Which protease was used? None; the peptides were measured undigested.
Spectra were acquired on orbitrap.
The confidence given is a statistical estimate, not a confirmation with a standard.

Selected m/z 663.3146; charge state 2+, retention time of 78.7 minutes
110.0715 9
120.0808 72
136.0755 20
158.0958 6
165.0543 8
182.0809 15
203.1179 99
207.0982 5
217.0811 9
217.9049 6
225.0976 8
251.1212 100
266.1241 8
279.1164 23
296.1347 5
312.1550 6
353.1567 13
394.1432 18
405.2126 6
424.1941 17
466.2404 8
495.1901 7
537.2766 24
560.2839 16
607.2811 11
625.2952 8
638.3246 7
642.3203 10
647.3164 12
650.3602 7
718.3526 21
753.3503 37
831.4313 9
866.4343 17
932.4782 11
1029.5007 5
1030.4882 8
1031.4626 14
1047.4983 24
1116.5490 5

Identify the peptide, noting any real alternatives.
FMDTLASHQLY
Reliability: confident, 99%
Other possibilities: none in contention

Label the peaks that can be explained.
- 110.0715: immonium H
- 120.0808: immonium F
- 136.0755: immonium Y
- 182.0809: y1+
- 217.0811: int. DT
- 225.0976: int. SH
- 251.1212: a2+
- 266.1241: int. HQ
- 279.1164: b2+
- 296.1347: int. ASH
- 353.1567: int. SHQ
- 394.1432: b3+
- 405.2126: y3-H2O+
- 424.1941: int. ASHQ
- 466.2404: int. SHQL
- 495.1901: b4+
- 560.2839: y4+
- 647.3164: y5+
- 718.3526: y6+
- 831.4313: y7+
- 932.4782: y8+
- 1029.5007: y9-H2O+
- 1030.4882: y9-NH3+
- 1031.4626: b9+

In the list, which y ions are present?
y1, y4, y5, y6, y7 and y8.

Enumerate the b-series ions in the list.
b2, b3, b4 and b9.

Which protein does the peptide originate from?
Presenilin-2 (PSEN2, P49810), residues 437 to 447.

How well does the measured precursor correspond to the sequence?
By calculation the m/z is 663.3134, which means an error of +1.9 ppm.